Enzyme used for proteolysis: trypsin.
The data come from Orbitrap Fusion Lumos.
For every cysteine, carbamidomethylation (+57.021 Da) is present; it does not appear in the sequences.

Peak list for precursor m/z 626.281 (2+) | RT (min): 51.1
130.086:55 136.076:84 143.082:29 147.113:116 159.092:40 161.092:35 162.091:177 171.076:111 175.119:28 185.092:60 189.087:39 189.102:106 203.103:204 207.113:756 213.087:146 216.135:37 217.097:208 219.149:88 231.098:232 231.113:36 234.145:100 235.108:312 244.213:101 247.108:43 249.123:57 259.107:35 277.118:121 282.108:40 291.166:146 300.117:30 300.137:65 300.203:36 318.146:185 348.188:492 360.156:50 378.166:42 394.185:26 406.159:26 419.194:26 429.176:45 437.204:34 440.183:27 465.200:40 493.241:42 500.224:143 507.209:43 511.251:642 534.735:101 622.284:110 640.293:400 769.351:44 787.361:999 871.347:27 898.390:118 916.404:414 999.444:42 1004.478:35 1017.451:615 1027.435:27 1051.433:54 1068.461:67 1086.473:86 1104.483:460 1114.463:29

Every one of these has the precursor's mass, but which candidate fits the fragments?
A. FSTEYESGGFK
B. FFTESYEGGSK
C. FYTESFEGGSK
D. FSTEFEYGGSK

It is D, FSTEFEYGGSK.

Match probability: 0.99
Peak annotations:
147.11,y1 +K
234.15,y2 +S
291.17,y3 +G
348.19,y4 +G
511.25,y5 +Y
640.29,y6 +E
787.36,y7 +F
394.19,y7²⁺
916.40,y8 +E
1017.45,y9 +T
1104.48,y10 +S
235.11,b2 +FS
465.20,b4 +TE
130.09,y1-NH3
216.14,y2-H2O
493.24,y5-H2O
622.28,y6-H2O
769.35,y7-H2O
898.39,y8-H2O
999.44,y9-H2O
500.22,y9-H2O²⁺
1086.47,y10-H2O
217.10,b2-H2O
318.15,b3-H2O
207.11,a2
437.20,a4
161.09,internal-ST-CO
171.08,internal-ST-H2O
189.09,internal-ST
203.10,internal-TE-CO
213.09,internal-TE-H2O
231.10,internal-TE
249.12,internal-EF-CO
259.11,internal-EF-H2O
277.12,internal-EF
360.16,internal-TEF-H2O
378.17,internal-TEF
406.16,internal-EFE
440.18,internal-FEY
507.21,internal-TEFE
136.08,immonium Y